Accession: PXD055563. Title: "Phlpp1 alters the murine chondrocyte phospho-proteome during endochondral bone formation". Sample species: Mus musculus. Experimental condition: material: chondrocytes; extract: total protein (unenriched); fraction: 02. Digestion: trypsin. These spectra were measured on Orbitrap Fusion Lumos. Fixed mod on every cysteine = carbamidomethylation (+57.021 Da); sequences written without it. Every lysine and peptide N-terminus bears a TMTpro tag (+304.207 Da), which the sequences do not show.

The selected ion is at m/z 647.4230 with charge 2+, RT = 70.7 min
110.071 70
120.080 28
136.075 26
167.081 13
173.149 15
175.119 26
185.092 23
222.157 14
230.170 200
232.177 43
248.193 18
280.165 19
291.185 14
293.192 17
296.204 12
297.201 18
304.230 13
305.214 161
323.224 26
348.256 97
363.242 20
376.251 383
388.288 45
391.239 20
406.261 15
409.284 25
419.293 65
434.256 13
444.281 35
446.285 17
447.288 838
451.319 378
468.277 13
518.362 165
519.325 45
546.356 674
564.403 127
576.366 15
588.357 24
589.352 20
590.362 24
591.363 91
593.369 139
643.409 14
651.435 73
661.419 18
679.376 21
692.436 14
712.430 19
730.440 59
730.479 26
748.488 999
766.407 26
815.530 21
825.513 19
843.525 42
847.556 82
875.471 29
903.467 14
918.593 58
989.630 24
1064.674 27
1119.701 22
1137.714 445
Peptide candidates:
  AAVPSIK (firm)
Mods: only the fixed ones; Theoretical neutral mass: 1292.8313 Da; Cleavages seen: 6 of 6; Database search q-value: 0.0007; Source protein: Phosphoglycerate kinase 1 (Pgk1, P09411)
Fragment assignments: 167.081 internal PS-H2O | 185.092 internal PS | 305.214 cleaved tag | 348.256 a1 | 376.251 b1 | 419.293 a2 | 447.288 b2 | 451.319 y1 | 518.362 a3 | 546.356 b3 | 564.403 y2 | 643.409 b4 | 651.435 y3 | 712.430 b5-H2O | 730.440 b5 | 730.479 y4-H2O | 748.488 y4 | 815.530 a6 | 825.513 b6-H2O | 843.525 b6 | 847.556 y5 | 918.593 y6